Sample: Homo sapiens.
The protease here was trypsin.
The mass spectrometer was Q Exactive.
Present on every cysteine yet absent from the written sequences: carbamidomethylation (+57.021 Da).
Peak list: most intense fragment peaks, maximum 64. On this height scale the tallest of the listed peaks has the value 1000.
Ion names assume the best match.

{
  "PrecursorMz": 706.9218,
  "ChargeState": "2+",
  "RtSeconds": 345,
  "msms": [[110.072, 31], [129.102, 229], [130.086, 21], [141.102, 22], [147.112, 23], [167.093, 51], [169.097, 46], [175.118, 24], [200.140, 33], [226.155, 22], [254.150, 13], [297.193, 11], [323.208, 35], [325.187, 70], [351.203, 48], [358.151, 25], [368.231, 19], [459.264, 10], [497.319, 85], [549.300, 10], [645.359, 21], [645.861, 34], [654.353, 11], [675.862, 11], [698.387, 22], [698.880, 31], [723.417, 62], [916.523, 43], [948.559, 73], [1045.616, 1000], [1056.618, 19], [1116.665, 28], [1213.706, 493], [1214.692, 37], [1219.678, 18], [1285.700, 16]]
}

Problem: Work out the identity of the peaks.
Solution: y1 +R 175.118, y4 +PKP 497.319, y6 +PE 723.417, y8 +PK 948.559, y9 +P 1045.616, y10 +A 1116.665, y11 +P 1213.706, b2 +AK 200.140, b3 +P 297.193, b4 +A 368.231, b9 916.523, b4-NH3 351.203, internal PA-CO 141.102, internal PA 169.097, internal KP 226.155, internal PPK 323.208, internal PPKPE 549.300

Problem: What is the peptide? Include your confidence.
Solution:
#1 AKPAPPKPEPKPR (firm, 98%)

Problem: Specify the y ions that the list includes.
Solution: y1, y4, y6, y8, y9, y10 and y11.